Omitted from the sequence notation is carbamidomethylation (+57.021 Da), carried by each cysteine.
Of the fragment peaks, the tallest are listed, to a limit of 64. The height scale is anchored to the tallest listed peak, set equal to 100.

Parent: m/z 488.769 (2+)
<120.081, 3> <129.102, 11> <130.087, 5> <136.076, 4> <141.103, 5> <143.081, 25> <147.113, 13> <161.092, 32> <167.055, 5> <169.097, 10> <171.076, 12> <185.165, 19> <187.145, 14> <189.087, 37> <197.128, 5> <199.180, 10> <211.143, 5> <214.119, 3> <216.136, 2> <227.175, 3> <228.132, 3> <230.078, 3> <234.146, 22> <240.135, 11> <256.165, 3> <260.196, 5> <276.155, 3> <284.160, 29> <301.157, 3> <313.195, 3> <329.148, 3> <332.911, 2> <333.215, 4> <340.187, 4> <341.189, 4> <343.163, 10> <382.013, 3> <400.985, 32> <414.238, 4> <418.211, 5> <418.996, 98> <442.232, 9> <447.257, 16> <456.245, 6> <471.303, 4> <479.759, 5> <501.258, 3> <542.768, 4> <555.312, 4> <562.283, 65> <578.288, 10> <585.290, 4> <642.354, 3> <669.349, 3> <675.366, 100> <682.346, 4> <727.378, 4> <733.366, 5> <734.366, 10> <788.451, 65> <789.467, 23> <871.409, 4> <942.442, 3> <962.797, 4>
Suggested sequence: STLLDNVSK
Posterior probability: 99%
Elemental formula: C41H73N11O16
Theoretical neutral mass: 975.5237 Da
Bonds covered: 7 of 8
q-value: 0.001
Precursor neutral mass: 975.523 Da
Order not fixed by the main ion series: S1-T2
Matched peaks: 675.366 -> y6; 788.451 -> y7; 562.283 -> y5; 189.087 -> b2; 161.092 -> a2; 284.160 -> b3-H2O; 234.146 -> y2; 447.257 -> y4; 147.113 -> y1; 171.076 -> b2-H2O; 129.102 -> y1-H2O; 343.163 -> int. LDN; 199.180 -> int. LL-CO; 442.232 -> int. LDNV; 456.245 -> int. LLDN; 130.087 -> y1-NH3; 333.215 -> y3; 230.078 -> int. DN; 329.148 -> int. DNV; 227.175 -> int. LL; 214.119 -> int. NV; 216.136 -> y2-H2O

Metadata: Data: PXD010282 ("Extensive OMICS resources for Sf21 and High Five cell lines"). Species in the dataset: Spodoptera frugiperda and Trichoplusia ni. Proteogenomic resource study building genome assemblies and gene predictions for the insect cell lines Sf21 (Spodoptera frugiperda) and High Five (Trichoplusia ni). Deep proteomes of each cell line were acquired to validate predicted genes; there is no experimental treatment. Experimental condition: strain: High Five; material: cells; extract: tryptic peptides, high pH reversed-phase prefractionated; method: MaxQuant Andromeda peak list, HCD FTMS. Digestion of the proteins employed trypsin. Charge deconvolution was applied to those fragments whose charge was readable.